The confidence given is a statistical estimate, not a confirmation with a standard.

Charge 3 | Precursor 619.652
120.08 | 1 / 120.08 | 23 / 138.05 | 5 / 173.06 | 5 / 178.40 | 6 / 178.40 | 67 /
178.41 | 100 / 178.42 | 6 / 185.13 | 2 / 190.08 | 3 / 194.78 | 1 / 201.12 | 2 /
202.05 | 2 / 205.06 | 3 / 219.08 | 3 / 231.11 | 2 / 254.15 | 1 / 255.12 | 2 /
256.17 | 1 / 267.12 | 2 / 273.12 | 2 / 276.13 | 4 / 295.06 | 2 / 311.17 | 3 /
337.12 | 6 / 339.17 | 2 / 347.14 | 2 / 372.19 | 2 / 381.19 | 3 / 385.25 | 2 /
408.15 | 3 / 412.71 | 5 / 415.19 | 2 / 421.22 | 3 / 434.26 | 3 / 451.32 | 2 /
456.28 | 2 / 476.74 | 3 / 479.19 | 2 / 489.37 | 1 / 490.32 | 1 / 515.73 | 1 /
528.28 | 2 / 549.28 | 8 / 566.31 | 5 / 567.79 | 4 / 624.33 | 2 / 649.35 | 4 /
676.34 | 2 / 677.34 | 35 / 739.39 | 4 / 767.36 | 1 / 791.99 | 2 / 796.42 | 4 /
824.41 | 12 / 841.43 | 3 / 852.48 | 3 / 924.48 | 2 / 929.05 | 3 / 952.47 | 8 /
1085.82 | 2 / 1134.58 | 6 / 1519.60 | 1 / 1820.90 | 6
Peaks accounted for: {"190.08": "y2+", "337.12": "y3+", "408.15": "y4+", "479.19": "y5+", "434.26": "b1+", "549.28": "b2+", "677.34": "b3+", "824.41": "b4+", "952.47": "b5+", "173.06": "y2-NH3+", "273.12": "y3-CH4SO+", "415.19": "y5-CH4SO+", "528.28": "y6-CH4SO+", "1134.58": "b7-H2O+", "649.35": "a3+", "796.42": "a4+", "924.48": "a5+", "256.17": "internal LAA", "347.14": "internal AAM[Oxidation]G", "385.25": "internal SLLA", "120.08": "imm. F"}
Best hit: [TMTpro]-EDQFQLSLLAAM[Oxidation]GN
Conf.: confident
Modified residues: a TMTpro tag on the N-terminus and oxidation on M12; Share of listed intensity explained: 32%; Source protein: Coatomer subunit beta (COPB1, P53618); Organism: Homo sapiens; Residues the ladder does not order: L6-L9, G13-N14

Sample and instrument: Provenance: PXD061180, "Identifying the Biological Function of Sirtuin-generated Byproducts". Taxon: Homo sapiens. Experimental condition: strain: HCT116; material: cell lysate; extract: soluble fraction after 48-58 °C heat gradient; multiplexed treatments: water control, O-acetyl-ADP-ribose, ADP-ribose, nicotinamide, NAD, AMP (1 mM each). The proteins were cleaved with trypsin. Precursors were fragmented using HCD; instrument: Orbitrap Fusion Lumos.